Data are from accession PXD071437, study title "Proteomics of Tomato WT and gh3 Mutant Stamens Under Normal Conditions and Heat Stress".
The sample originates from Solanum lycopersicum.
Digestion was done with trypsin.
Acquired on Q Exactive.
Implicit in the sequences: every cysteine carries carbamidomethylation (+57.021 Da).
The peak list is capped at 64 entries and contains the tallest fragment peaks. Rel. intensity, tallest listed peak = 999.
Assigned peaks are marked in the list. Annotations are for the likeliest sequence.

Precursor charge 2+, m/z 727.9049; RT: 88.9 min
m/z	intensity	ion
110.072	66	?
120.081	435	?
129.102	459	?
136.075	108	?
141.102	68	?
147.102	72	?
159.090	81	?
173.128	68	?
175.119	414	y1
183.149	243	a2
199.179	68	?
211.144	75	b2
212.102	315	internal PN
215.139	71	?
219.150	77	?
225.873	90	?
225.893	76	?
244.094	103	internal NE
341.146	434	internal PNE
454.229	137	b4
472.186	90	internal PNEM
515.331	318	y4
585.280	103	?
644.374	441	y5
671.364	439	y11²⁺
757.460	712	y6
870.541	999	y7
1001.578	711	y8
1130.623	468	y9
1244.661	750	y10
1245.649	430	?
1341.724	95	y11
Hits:
1) LPNEMLLEQIVR: 0.99
Modified residues: none
Precursor error: -0.7 ppm
Intensity explained: 75%
Bond coverage: 9 of 11
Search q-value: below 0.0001
Neutral mass: 1453.795 Da